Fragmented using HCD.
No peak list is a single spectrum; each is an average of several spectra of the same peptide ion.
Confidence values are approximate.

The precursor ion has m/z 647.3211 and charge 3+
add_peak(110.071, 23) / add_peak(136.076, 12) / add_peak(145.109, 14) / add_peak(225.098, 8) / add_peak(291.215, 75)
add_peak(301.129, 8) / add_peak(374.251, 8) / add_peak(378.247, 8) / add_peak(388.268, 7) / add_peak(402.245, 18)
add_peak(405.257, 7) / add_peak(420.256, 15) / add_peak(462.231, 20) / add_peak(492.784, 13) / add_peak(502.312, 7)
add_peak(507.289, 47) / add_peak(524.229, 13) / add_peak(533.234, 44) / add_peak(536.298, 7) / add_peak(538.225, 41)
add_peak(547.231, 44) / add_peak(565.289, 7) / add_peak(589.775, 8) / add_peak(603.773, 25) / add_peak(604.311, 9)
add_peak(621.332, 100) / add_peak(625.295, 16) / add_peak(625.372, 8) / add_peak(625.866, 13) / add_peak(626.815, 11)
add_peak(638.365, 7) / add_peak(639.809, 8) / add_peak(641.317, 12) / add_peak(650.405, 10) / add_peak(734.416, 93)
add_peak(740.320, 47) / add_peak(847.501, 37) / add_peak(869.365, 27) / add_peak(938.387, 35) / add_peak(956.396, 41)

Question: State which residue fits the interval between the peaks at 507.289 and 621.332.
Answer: A gap of 114.043 fits asparagine (N), residue mass 114.043.

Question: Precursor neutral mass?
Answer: Applying (m/z − 1.00728) × 3 yields 1938.941 Da.

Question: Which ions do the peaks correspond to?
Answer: 291.215 is y1 +K(+144.10), 420.256 is y2 +E, 507.289 is y3 +S, 621.332 is y4 +N, 734.416 is y5 +L, 847.501 is y6 +L, 492.784 is y7^2+ +H, 536.298 is y8^2+ +S, 462.231 is b3 +(+144.10)-TSE, 625.295 is b4 +Y, 740.320 is b5 +D, 869.365 is b6 +E, 956.396 is b7 +S, 547.231 is b8^2+ +H, 603.773 is b9^2+ +L, 402.245 is y2-H2O, 604.311 is y4-NH3, 938.387 is b7-H2O, 538.225 is b8-H2O^2+, 641.317 is precursor-H2O^3+, 225.098 is internal SH, 110.071 is imm H, 136.076 is imm Y, 145.109 is tag ion

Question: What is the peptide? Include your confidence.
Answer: (+144.10)-TSEYDESHLLNSEK(+144.10) (99%)

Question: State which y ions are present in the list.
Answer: y1, y2, y3, y4, y5, y6, y7 and y8.

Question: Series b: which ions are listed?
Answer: b3, b4, b5, b6, b7, b8 and b9.

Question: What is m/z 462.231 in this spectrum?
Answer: The ion at m/z 462.231 is b3, corresponding to the first 3 residues (TSE), charge 1+.